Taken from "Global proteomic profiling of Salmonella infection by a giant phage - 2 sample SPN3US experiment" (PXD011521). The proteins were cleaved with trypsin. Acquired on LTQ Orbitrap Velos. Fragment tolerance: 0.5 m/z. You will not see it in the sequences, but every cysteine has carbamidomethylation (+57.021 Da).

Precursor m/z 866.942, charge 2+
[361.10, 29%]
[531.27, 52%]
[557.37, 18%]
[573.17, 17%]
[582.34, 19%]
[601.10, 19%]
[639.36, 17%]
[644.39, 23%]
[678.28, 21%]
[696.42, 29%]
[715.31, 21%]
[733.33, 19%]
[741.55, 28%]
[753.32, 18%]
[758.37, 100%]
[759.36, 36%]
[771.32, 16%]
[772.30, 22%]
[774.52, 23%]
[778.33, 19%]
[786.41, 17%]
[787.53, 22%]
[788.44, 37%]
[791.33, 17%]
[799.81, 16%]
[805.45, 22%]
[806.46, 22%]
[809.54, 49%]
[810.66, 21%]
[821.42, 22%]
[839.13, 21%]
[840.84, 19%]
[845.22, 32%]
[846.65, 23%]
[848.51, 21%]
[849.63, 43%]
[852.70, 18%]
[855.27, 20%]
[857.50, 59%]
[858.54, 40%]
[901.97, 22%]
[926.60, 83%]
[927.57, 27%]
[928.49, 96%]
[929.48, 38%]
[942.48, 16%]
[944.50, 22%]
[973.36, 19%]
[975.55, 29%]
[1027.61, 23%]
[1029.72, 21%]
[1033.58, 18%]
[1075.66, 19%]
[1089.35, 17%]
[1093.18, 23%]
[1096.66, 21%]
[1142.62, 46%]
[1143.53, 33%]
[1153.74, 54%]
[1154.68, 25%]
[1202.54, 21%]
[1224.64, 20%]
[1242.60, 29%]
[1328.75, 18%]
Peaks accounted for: y3 = 361.10, y5 = 531.27, b5-H2O = 573.17, y6 = 644.39, a6 = 678.28, y7 = 758.37, y7 M+1 = 759.36, b7-NH3 = 788.44, b7 = 805.45, y8 = 857.50, y8 M+1 = 858.54, y9 = 928.49, y9 M+1 = 929.48, b9 = 975.55, y10 = 1027.61, y11 = 1142.62, y11 M+1 = 1143.53, b11 = 1202.54, y12-NH3 = 1224.64, b12-NH3 = 1242.60, y13 = 1328.75
Proposed peptides:
- FNE[+14.0157]SVDVAVNLGIDAR 80%